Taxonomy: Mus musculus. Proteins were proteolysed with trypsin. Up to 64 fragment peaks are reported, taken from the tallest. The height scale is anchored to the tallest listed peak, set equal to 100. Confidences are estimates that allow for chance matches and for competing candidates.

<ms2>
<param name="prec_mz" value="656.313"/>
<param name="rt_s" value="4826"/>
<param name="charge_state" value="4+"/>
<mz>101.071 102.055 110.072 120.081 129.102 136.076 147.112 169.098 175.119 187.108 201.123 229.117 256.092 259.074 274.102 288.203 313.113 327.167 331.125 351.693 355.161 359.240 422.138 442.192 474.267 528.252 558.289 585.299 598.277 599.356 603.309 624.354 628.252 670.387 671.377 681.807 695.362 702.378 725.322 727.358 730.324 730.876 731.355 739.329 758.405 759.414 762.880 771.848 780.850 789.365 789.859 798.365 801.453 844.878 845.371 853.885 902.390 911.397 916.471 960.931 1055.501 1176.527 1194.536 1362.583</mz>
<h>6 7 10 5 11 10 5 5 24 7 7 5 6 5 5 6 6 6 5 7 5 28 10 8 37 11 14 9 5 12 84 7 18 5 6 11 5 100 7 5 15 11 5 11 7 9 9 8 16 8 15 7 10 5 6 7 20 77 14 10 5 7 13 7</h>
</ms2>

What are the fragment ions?
101.071 [imm. Q]; 102.055 [a1+]; 110.072 [imm. H]; 169.098 [internal PA]; 175.119 [y1+]; 187.108 [internal SV]; 201.123 [internal VE-CO]; 229.117 [internal VE]; 256.092 [b3-H2O+]; 274.102 [b3+]; 288.203 [y2+]; 351.693 [y6++]; 355.161 [b4-H2O+]; 359.240 [y3+]; 442.192 [b5-H2O+]; 474.267 [y4+]; 585.299 [y5-H2O+]; 603.309 [y5+]; 702.378 [y6+]; 730.324 [b15-H2O++]; 739.329 [b15++]; 780.850 [b16-H2O++]; 789.859 [b16++]; 801.453 [y7+]; 844.878 [b17-H2O++]; 845.371 [b17-NH3++]; 853.885 [b17++]; 902.390 [b18-H2O++]; 911.397 [b18++]; 916.471 [y8+]; 960.931 [b19++]; 1176.527 [b12-H2O+]; 1194.536 [b12+]

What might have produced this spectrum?
1. EGSVSPKEDGAHPADTQDVVEDALR	near certain, 99%

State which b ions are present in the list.
b3, b12, b15, b16, b17, b18 and b19.

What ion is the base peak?
mz=702.378; ion=y6+; description=the last 6 residues (VEDALR), charge 1+

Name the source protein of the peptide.
Thioredoxin-related transmembrane protein 4 (Tmx4, Q8C0L0), residues 300 to 324.

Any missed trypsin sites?
1, located after K7.